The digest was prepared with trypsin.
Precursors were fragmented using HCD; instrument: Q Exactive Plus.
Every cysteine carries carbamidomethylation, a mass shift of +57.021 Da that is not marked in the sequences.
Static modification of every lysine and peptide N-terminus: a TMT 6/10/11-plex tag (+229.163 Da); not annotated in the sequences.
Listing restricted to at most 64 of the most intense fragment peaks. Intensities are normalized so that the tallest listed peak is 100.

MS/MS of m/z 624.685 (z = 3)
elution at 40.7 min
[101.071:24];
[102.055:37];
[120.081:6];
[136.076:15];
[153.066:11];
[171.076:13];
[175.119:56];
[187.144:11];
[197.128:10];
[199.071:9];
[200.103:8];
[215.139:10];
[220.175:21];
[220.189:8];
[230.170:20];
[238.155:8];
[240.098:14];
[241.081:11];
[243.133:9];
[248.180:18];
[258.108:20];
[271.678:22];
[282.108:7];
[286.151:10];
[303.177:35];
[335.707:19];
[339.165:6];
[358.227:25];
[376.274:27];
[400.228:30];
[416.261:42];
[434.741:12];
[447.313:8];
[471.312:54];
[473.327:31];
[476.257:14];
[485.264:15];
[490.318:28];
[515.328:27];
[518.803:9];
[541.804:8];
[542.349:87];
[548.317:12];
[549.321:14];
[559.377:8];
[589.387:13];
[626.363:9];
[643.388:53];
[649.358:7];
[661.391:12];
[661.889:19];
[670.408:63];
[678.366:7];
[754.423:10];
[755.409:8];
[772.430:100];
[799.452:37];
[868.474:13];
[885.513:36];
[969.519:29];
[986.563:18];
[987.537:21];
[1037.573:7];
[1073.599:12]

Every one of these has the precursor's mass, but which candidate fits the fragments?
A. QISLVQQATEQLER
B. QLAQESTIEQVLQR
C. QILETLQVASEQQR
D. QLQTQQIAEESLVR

QLAQESTIEQVLQR, listed as B. b and y ions that find a matching peak: 3 for A, 15 for B, 4 for C and 3 for D.

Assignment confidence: 99%
Fragment annotation:
101.071: immonium Q
102.055: immonium E
175.119: y1
187.144: int TI-CO
197.128: int TI-H2O
200.103: int AQ
215.139: int TI
230.170: whole tag
240.098: int QE-H2O
243.133: int IE
258.108: int QE
286.151: y2-NH3
303.177: y2
358.227: b1
416.261: y3
471.312: b2
515.328: y4
542.349: b3
626.363: y5-NH3
643.388: y5
670.408: b4
754.423: y6-H2O
755.409: y6-NH3
772.430: y6
799.452: b5
868.474: b6-H2O
885.513: y7
969.519: b7-H2O
986.563: y8
987.537: b7
1073.599: y9